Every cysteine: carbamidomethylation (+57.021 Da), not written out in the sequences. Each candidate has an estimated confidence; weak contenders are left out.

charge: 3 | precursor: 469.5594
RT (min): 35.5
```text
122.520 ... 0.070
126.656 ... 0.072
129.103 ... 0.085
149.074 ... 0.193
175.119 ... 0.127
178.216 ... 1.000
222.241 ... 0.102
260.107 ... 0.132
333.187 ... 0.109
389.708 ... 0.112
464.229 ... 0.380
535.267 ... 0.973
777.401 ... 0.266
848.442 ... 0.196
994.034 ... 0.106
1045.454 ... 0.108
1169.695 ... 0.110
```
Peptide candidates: {"MQANNAK[GG]AMSAR": "99%"}
Modifications: a diglycine remnant of ubiquitin on K7 | Calculated monoisotopic mass: 1405.6555 Da | Cleavages seen: 7 of 11 | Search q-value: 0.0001 | Taxon: Homo sapiens
Fragment annotation: y_1 (175.119), b_2 (260.107), y_3 (333.187), y_4 (464.229), y_5 (535.267), y_6 (777.401), y_7 (848.442)

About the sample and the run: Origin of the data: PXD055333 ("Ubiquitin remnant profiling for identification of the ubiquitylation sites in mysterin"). The sample analysed here came from Homo sapiens. Recorded for this sample: strain: HEK293T; material: cells; genotype: mysterin RZ finger mutant (H4509A) overexpression; extract: K-ε-GG ubiquitin remnant peptide enrichment. Peptides were generated by digestion with trypsin. Fragmentation by HCD; spectra measured on Orbitrap Fusion Lumos.